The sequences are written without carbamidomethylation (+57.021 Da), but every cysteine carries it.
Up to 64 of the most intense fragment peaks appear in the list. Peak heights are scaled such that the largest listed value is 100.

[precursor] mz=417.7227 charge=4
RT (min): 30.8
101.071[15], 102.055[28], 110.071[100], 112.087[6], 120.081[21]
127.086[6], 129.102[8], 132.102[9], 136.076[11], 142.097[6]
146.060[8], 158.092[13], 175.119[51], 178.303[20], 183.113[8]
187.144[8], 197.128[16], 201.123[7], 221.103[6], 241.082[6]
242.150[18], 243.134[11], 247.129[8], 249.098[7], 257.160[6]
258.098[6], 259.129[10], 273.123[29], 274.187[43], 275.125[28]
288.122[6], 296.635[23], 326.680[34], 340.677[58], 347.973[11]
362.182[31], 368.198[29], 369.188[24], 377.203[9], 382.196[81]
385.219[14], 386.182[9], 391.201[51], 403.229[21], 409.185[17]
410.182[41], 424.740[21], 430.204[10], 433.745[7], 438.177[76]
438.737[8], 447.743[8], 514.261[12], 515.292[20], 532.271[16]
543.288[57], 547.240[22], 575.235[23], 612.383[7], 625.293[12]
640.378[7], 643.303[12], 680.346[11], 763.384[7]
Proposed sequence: ARDSIHTLIEEEVR
Certainty: 99%
Alternative assignments: none found
Chemical formula: C70H118N22O25 | Theoretical neutral mass: 1666.8638 Da | Cleavages seen: 9 of 13 | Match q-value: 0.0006 | Protein match: palmitoyl-protein hydrolase (O3P69_002570, A0AAW0UNW6) | Residues: 92-105 | Organism: Scylla paramamosain | Measured neutral mass: 1666.862 Da
What each peak is:
101.071[15] (?), 102.055[28] (imm(E)), 110.071[100] (imm(H)), 112.087[6] (imm(R-17)), 120.081[21] (?)
127.086[6] (?), 129.102[8] (?), 132.102[9] (?), 136.076[11] (?), 142.097[6] (?)
146.060[8] (?), 158.092[13] (y1-17), 175.119[51] (y1), 178.303[20] (?), 183.113[8] (int(SI-18))
187.144[8] (?), 197.128[16] (?), 201.123[7] (int(SI)), 221.103[6] (?), 241.082[6] (?)
242.150[18] (?), 243.134[11] (int(IE)), 247.129[8] (?), 249.098[7] (?), 257.160[6] (y2-17)
258.098[6] (?), 259.129[10] (?), 273.123[29] (?), 274.187[43] (y2), 275.125[28] (?)
288.122[6] (?), 296.635[23] (?), 326.680[34] (?), 340.677[58] (b6(2+)), 347.973[11] (?)
362.182[31] (?), 368.198[29] (?), 369.188[24] (?), 377.203[9] (?), 382.196[81] (b7-18(2+))
385.219[14] (y3-18), 386.182[9] (?), 391.201[51] (b7(2+)), 403.229[21] (y3), 409.185[17] (?)
410.182[41] (?), 424.740[21] (?), 430.204[10] (b4), 433.745[7] (?), 438.177[76] (?)
438.737[8] (b8-18(2+)), 447.743[8] (b8(2+)), 514.261[12] (y4-18), 515.292[20] (a5), 532.271[16] (y4)
543.288[57] (b5), 547.240[22] (?), 575.235[23] (?), 612.383[7] (?), 625.293[12] (?)
640.378[7] (?), 643.303[12] (y5-18), 680.346[11] (b6), 763.384[7] (b7-18)

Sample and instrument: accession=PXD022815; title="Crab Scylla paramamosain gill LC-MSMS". The biological material was derived from Scylla paramamosain. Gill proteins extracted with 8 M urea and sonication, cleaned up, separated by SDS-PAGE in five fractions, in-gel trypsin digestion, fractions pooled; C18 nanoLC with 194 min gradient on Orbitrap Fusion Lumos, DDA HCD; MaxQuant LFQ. Proteolysis was carried out with trypsin. Fragmentation: HCD; instrument: Orbitrap Fusion Lumos.